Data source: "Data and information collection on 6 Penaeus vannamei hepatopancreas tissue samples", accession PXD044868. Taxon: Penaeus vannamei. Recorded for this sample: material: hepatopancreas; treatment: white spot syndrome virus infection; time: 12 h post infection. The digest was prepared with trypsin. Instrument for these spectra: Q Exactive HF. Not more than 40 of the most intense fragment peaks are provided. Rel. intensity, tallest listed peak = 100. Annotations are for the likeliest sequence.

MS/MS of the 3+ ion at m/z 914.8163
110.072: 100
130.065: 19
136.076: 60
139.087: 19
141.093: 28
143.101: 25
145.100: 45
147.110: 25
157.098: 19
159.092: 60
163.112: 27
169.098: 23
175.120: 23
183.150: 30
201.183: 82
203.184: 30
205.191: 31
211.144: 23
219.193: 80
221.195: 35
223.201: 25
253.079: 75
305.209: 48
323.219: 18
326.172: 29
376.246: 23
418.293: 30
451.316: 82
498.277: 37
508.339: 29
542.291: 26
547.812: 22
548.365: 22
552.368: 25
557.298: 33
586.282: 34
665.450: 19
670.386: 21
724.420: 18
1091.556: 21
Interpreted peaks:
m/z 451.316: y(1)
m/z 508.339: y(2)
m/z 724.420: y(4)
m/z 557.298: b(2)
m/z 670.386: b(3)
m/z 498.277: b(6)++
m/z 547.812: b(7)++
m/z 326.172: DLP internal
m/z 110.072: immonium H
m/z 159.092: immonium W
Hits: {"(+304.21)-HDLPLDVMWLDIEHTDGK(+304.21)": "good"}
Modified residues: an iTRAQ 8-plex tag on the N-terminus and an iTRAQ 8-plex tag on K18 | Chemical formula: C109[13C]14H192N30[15N]2O36S | Intensity explained: 30% | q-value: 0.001 | Protein match: Glucosidase II subunit alpha (C7M84_001073, A0A3R7PRD0) | Protein positions: 393-410 | Observed mass: 2741.427 Da